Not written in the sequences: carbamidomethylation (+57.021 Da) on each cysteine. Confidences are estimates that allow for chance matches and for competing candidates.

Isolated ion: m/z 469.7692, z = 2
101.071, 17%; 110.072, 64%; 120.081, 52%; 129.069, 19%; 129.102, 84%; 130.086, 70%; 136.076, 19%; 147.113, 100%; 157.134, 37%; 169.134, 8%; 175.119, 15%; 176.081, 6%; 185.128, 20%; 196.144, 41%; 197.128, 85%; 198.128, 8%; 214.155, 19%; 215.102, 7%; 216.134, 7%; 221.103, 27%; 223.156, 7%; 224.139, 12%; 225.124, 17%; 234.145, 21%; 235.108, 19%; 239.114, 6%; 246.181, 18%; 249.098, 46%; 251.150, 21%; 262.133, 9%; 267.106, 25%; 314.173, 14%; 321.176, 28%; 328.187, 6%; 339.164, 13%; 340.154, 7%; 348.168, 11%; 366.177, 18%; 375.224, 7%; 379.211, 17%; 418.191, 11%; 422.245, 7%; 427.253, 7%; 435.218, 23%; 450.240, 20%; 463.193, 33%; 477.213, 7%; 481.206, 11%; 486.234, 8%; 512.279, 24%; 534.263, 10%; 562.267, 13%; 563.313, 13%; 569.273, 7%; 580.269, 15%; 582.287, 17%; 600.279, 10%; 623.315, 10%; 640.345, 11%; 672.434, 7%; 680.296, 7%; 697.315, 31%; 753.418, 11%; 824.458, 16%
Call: EHVDVIVK
Match probability: 99%
PTMs: none
Theoretical neutral mass: 937.5233 Da
Share of listed intensity explained: 41%
Cleavages seen: 6 of 7
Source protein: Protein RRP5 homolog (Pdcd11, D3ZNI3)
Location: 1764-1771
Protein's organism: Rattus norvegicus
Observed mass: 937.524 Da
Residues the ladder does not order: E1-H2
What each peak is:
101.071, 17% <?>; 110.072, 64% <imm(H)>; 120.081, 52% <?>; 129.069, 19% <?>; 129.102, 84% <y1-18>; 130.086, 70% <y1-17>; 136.076, 19% <?>; 147.113, 100% <y1>; 157.134, 37% <?>; 169.134, 8% <?>; 175.119, 15% <?>; 176.081, 6% <?>; 185.128, 20% <?>; 196.144, 41% <?>; 197.128, 85% <?>; 198.128, 8% <?>; 214.155, 19% <?>; 215.102, 7% <?>; 216.134, 7% <?>; 221.103, 27% <?>; 223.156, 7% <?>; 224.139, 12% <?>; 225.124, 17% <?>; 234.145, 21% <?>; 235.108, 19% <?>; 239.114, 6% <a2>; 246.181, 18% <y2>; 249.098, 46% <b2-18>; 251.150, 21% <?>; 262.133, 9% <?>; 267.106, 25% <b2>; 314.173, 14% <internal-VDV>; 321.176, 28% <?>; 328.187, 6% <internal-DVI>; 339.164, 13% <?>; 340.154, 7% <?>; 348.168, 11% <b3-18>; 366.177, 18% <b3>; 375.224, 7% <?>; 379.211, 17% <?>; 418.191, 11% <?>; 422.245, 7% <?>; 427.253, 7% <internal-VDVI>; 435.218, 23% <?>; 450.240, 20% <?>; 463.193, 33% <b4-18>; 477.213, 7% <?>; 481.206, 11% <b4>; 486.234, 8% <?>; 512.279, 24% <?>; 534.263, 10% <?>; 562.267, 13% <b5-18>; 563.313, 13% <?>; 569.273, 7% <?>; 580.269, 15% <b5>; 582.287, 17% <?>; 600.279, 10% <?>; 623.315, 10% <?>; 640.345, 11% <?>; 672.434, 7% <y6>; 680.296, 7% <?>; 697.315, 31% <?>; 753.418, 11% <?>; 824.458, 16% <?>

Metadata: The sample was obtained from Rattus norvegicus. Sample details: material: primary hippocampal neurons, immunoprecipitate; time: 10 days in vitro. Protease: trypsin. The data come from Q Exactive HF-X. Fragments with a clear isotope pattern were recalculated as singly charged ions.